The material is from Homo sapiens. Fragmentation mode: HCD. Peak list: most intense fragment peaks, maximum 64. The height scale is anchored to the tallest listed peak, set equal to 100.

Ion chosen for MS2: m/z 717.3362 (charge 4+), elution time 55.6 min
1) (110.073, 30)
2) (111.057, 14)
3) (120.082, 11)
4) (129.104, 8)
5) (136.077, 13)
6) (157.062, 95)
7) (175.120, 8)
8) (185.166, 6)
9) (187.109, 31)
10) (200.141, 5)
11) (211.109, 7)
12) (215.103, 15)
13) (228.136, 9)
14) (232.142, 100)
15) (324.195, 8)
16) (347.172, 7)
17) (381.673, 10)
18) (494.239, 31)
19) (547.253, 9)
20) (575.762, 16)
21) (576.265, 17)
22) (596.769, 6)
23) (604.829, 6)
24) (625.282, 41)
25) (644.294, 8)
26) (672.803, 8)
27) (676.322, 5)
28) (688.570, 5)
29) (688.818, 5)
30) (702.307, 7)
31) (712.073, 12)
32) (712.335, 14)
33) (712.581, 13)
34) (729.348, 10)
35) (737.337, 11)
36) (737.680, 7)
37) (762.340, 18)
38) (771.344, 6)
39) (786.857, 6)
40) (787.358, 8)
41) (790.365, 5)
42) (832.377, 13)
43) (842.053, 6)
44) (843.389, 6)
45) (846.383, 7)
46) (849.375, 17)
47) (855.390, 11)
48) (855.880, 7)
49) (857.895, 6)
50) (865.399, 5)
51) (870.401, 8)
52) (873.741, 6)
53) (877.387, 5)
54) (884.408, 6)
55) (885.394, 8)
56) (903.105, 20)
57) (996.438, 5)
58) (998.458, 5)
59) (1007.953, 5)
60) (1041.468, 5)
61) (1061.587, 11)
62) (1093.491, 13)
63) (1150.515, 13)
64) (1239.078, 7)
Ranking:
1. (+43.01)-VLC(+57.02)VQIAGLC(+57.02)HDLGHGPFSHMFDGR	0.90
Modifications: carbamylation on the N-terminus, carbamidomethylation on C3 and carbamidomethylation on C10 | Monoisotopic mass: 2865.3261 Da | Bond coverage: 15 of 24 | Neutral mass: 2865.316 Da
Annotation: 175.120 -> y1 | 232.142 -> y2 | 347.172 -> y3 | 494.239 -> y4 | 625.282 -> y5 | 762.340 -> y6 | 381.673 -> y6²⁺ | 849.375 -> y7 | 996.438 -> y8 | 1093.491 -> y9 | 547.253 -> y9²⁺ | 1150.515 -> y10 | 575.762 -> y10²⁺ | 644.294 -> y11²⁺ | 672.803 -> y12²⁺ | 729.348 -> y13²⁺ | 786.857 -> y14²⁺ | 855.390 -> y15²⁺ | 846.383 -> y15-H2O²⁺ | 200.141 -> internal VQ-CO | 228.136 -> internal VQ | 110.073 -> imm. H | 120.082 -> imm. F | 576.265 -> y10²⁺ M+1 | 787.358 -> y14²⁺ M+1